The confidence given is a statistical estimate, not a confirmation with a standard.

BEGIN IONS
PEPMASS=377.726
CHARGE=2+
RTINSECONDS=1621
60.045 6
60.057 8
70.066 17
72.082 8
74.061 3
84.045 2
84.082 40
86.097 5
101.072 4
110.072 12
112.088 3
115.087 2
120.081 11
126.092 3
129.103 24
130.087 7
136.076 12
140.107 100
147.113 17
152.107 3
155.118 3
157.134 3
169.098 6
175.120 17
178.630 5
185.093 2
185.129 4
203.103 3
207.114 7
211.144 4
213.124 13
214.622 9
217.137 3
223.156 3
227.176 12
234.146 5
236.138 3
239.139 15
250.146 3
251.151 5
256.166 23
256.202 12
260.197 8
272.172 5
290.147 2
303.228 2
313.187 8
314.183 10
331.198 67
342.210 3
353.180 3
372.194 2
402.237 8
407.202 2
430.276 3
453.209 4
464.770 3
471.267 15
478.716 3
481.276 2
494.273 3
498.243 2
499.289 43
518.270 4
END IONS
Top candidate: AK[Propionyl]PAPSK, probability 90%
Modifications: propionylation on K2
Molecular formula: C34H59N9O10
Explained intensity: 45%
Bonds covered: 6 of 6
Source protein: Activator of 90 kDa heat shock protein ATPase homolog 1 (AHSA1, O95433)
Residues: 188-194
Peak annotations: 147.113 [y1], 234.146 [y2], 331.198 [y3], 402.237 [y4], 499.289 [y5], 250.146 [y5++], 342.210 [y6++], 256.166 [b2], 129.103 [y1-H2O], 130.087 [y1-NH3], 313.187 [y3-H2O], 481.276 [y5-H2O], 239.139 [b2-NH3], 353.180 [int. PAPS], 60.045 [immonium S], 70.066 [immonium P], 84.082 [immonium K-NH3]

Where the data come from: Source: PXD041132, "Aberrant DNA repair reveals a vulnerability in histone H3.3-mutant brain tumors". Species: Homo sapiens. Recorded for this sample: strain: U2OS; material: cells (histone gel bands from total extract). For digestion, trypsin was used. The measurements used Q Exactive HF as the mass spectrometer and HCD for fragmentation.